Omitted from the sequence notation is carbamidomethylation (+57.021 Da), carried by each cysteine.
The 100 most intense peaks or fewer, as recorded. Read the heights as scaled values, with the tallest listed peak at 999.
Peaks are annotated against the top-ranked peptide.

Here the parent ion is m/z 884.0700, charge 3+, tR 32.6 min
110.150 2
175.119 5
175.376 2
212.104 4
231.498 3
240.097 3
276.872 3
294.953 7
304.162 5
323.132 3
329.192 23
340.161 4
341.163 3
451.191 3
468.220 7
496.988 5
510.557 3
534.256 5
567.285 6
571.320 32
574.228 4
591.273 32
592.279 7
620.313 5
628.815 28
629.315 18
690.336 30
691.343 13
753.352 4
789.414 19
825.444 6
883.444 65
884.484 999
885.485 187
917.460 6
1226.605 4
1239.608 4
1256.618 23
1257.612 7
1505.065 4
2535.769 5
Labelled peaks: 591.273 = y5, 690.336 = y6, 628.815 = y11 2+, 1256.618 = y11, 789.414 = y7, 629.315 = y11 2+ isotope, 691.343 = y6 isotope, 468.220 = int. PNQQ, 1257.612 = y11 isotope, 592.279 = y5 isotope, 567.285 = int. PNQQV, 917.460 = y8, 175.119 = y1, 620.313 = y11-NH3 2+, 534.256 = y4, 304.162 = y2, 1239.608 = y11-NH3, 340.161 = int. PNQ, 212.104 = int. PN
Best hit: QSFNSTQQNETEPNQQVVGTEER, probability 90%
Chemical formula: C107H168N34O45
Theoretical neutral mass: 2649.1903 Da
Error: -0.8 ppm
Share of listed intensity explained: 14%
Source protein: E3 ubiquitin-protein ligase HUWE1 (HUWE1, Q7Z6Z7)
Precursor neutral mass: 2649.188 Da
Stretches of unproven order: Q1-E12, P13-Q15, T20-E21

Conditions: The sample material stems from Homo sapiens. Fragmentation technique: HCD.